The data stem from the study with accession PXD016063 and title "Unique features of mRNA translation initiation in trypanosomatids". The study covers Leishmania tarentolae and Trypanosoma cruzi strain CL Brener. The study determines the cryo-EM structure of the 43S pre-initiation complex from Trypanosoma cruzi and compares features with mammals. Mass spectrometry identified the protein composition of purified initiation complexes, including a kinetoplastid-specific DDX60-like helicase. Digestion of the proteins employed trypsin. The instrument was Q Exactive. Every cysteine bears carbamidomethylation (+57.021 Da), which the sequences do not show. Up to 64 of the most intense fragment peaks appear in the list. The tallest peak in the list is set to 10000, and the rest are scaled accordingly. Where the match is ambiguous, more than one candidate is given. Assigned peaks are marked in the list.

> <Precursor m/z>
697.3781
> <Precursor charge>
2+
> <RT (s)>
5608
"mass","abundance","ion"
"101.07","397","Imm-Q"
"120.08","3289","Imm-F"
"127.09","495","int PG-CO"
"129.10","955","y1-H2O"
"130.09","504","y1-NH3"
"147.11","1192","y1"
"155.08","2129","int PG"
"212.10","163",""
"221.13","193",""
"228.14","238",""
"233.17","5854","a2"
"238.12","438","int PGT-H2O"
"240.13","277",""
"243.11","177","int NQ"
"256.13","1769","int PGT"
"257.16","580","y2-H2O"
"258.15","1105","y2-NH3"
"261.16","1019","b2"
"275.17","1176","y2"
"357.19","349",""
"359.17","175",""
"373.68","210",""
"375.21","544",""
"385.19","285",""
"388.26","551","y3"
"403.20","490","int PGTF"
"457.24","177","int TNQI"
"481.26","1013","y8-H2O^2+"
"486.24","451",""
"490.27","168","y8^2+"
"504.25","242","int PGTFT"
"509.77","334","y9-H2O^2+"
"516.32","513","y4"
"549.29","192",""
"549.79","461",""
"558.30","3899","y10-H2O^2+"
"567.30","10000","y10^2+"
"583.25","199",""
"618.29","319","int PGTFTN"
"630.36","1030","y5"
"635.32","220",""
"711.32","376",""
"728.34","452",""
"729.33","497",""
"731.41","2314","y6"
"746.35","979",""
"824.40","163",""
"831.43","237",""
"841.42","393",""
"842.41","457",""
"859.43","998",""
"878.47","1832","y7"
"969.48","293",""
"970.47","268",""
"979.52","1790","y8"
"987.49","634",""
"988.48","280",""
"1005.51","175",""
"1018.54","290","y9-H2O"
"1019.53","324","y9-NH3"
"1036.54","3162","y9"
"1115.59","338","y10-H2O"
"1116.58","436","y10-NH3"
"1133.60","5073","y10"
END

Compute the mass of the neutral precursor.
1392.742 Da, which is the difference m/z − 1.00728 multiplied by 2.

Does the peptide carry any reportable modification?
None to report.

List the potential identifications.
  FIPGTFTNQIQK	almost certain

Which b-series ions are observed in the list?
b2.

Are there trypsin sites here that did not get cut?
Zero missed sites.

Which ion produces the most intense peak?
The peak at m/z 567.30 belongs to y10^2+, i.e. the last 10 residues (PGTFTNQIQK), charge 2+.

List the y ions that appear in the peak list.
y1, y2, y3, y4, y5, y6, y7, y8, y9 and y10.